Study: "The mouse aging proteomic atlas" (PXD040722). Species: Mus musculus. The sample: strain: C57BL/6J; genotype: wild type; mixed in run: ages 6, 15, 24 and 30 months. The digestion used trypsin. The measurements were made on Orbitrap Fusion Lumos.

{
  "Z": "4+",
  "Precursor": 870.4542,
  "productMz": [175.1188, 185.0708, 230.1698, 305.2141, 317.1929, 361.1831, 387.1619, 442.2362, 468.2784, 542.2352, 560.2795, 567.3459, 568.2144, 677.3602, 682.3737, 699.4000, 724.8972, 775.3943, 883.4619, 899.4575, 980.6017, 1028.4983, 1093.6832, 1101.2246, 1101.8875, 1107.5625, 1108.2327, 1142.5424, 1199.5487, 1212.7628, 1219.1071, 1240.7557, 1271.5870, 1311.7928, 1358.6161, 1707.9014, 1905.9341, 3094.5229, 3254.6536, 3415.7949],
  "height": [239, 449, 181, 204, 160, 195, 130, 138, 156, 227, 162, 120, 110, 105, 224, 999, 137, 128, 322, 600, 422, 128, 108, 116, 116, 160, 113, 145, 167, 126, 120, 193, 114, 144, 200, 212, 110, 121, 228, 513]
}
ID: [TMTpro]-QK[TMTpro]DIFAM[Oxidation]DDK[TMTpro]SENEPIENEAAR 0.99
PTMs: a TMTpro tag on the N-terminus, a TMTpro tag on K2, oxidation on M7 and a TMTpro tag on K10 | Elemental formula: C130[13C]21H243N33[15N]6O51S | Theoretical neutral mass: 3477.7867 Da | Precursor error: +0.3 ppm | Matched intensity: 36% | Bonds covered: 13 of 21 | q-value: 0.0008 | Protein: Succinate--CoA ligase [GDP-forming] subunit beta, mitochondrial (Suclg2, Q9Z2I8) | Position in protein: 271-292 | Residues the ladder does not order: Q1-D3, M7-D8, D9-K10, P15-E17, N18-E19
Peak assignments: y1 at 175.12; whole tag at 305.21; y3 at 317.19; y5 at 560.28; y8 at 899.46; b3 at 980.60; y9 at 1028.50; b4 at 1093.68; y10 at 1142.54; a5 at 1212.76; b5 at 1240.76; y11 at 1271.59; b6 at 1311.79; y12 at 1358.62; y14 at 1905.93